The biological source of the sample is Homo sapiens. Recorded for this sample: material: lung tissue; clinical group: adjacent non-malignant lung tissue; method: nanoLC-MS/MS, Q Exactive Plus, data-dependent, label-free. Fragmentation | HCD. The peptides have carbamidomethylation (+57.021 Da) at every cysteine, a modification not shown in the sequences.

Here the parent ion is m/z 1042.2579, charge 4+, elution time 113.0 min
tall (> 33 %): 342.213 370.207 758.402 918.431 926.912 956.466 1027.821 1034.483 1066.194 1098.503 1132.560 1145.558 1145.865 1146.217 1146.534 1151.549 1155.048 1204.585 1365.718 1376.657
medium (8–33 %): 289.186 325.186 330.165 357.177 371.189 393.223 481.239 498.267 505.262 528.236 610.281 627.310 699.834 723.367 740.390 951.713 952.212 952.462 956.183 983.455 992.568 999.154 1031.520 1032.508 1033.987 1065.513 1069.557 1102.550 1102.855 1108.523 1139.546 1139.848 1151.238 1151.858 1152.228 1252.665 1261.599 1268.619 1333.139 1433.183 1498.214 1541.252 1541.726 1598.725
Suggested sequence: [Acetyl]-FRVGNVQELSELSEQVLETLHDAMHETLCPGVTDAAK, almost certain, 99%
PTMs: acetylation on the N-terminus
Calculated monoisotopic mass: 4165.0096 Da
Error: -1.7 ppm
Intensity explained: 53%
Bond coverage: 22 of 36
Protein: Collagen alpha-3(VI) chain (COL6A3, P12111)
Position in protein: 1797-1833
Organism: Homo sapiens
Precursor neutral mass: 4165.002 Da
Order not shown by the fragments: F1-V6, S10-E11, H21-M24, P30-V32, T33-D34, A35-K37
Annotation:
* 289.186 = y3
* 505.262 = y5
* 758.402 = y8
* 918.431 = y9
* 1031.520 = y10
* 1132.560 = y11
* 1261.599 = y12
* 699.834 = y13^2
* 926.912 = y17^2
* 983.455 = y18^2
* 1033.987 = y19^2
* 1098.503 = y20^2
* 1155.048 = y21^2
* 1204.585 = y22^2
* 1268.619 = y23^2
* 1333.139 = y24^2
* 1376.657 = y25^2
* 1433.183 = y26^2
* 1541.252 = y28^2
* 1027.821 = y28^3
* 1065.513 = y29^3
* 1108.523 = y30^3
* 1151.238 = y31^3
* 740.390 = y8-H2O
* 371.189 = y8-NH3^2
* 1146.534 = y21-NH3^2
* 330.165 = int ELS
* 357.177 = int VQE
* 370.207 = int VGNV
* 481.239 = int ETLH
* 1034.483 = y19^2+i